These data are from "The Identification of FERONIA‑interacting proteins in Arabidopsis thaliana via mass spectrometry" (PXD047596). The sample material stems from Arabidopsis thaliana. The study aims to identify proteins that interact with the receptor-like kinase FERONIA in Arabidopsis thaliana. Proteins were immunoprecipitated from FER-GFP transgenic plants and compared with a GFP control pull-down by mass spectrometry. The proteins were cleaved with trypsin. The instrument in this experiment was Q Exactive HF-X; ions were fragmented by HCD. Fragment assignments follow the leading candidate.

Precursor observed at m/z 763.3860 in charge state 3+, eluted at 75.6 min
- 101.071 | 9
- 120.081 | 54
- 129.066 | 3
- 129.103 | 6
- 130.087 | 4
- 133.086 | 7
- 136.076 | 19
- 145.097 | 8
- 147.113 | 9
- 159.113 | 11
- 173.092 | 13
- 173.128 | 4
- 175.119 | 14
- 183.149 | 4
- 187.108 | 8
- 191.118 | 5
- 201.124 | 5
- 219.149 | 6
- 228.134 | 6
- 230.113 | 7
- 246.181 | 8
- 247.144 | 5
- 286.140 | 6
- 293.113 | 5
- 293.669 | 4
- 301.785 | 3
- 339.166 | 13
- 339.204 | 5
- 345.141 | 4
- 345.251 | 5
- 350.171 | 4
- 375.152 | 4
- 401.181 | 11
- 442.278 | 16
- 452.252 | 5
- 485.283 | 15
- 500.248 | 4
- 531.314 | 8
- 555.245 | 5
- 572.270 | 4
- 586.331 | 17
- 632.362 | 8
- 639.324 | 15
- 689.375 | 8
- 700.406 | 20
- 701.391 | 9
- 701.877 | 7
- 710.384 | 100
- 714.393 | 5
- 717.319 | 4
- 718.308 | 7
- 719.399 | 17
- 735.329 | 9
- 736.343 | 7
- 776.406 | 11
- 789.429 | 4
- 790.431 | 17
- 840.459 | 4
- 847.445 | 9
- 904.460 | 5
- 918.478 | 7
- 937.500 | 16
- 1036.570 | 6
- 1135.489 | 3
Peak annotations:
147.113 y1 +K
246.181 y2 +V
345.251 y3 +V
173.128 y3 2+
531.314 y5 +GE
632.362 y6 +T
719.399 y7 +S
790.431 y8 +A
937.500 y9 +F
1036.570 y10 +V
173.092 b2 +TA
230.113 b3 +G
345.141 b4 +D
572.270 b6 +LN
735.329 b7 +Y
129.103 y1-H2O
130.087 y1-NH3
555.245 b6-NH3
717.319 b7-H2O
718.308 b7-NH3
145.097 a2
286.140 internal-GDL
375.152 internal-STGE
120.081 imm F
136.076 imm Y
Top hit: TAGDLNYPSFSVVFASTGEVVK
Estimated probability: 99%
Modified residues: none
Theoretical neutral mass: 2287.1372 Da
Precursor error: -0.5 ppm
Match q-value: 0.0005
Likely interfering peptide: SVYEPLQTGLIAIDSM(+15.99)IPIGR/3 at m/z 763.74, with y1 175.119, b2 187.108, b3 350.171, y4 442.278, y7 789.429, y8 904.460